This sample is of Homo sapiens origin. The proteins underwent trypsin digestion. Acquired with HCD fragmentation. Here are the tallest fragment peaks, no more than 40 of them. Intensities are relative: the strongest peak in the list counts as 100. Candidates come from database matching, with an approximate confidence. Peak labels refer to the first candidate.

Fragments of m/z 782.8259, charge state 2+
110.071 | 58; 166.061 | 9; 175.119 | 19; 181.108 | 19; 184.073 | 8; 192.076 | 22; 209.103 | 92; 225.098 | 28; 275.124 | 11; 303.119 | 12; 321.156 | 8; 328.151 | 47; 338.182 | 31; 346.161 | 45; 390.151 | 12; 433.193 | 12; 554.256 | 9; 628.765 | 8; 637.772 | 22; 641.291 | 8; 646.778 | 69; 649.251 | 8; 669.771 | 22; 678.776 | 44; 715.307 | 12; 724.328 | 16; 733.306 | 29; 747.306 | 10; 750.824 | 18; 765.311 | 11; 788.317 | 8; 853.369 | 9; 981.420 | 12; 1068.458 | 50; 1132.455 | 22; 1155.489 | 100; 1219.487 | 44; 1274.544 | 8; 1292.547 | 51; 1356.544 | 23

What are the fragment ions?
175.119: y1, 338.182: y2, 554.256: y4, 641.291: y5, 788.317: y6, 1132.455: y9, 1219.487: y10, 1356.544: y11, 678.776: y11++, 747.306: y12++, 209.103: b2, 346.161: b3, 433.193: b4, 321.156: y2-NH3, 724.328: y6-CH4SO, 853.369: y7-CH4SO, 981.420: y8-CH4SO, 1068.458: y9-CH4SO, 1155.489: y10-CH4SO, 1292.547: y11-CH4SO, 646.778: y11-CH4SO++, 669.771: y11-H2O++, 715.307: y12-CH4SO++, 328.151: b3-H2O, 181.108: a2, 750.824: prec-CH4SO++, 225.098: internal HS, 275.124: internal HH, 110.071: Imm-H

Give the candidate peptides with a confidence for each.
#1 AHHSSQEM(+15.99)SSEYR 0.99

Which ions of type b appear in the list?
b2, b3 and b4.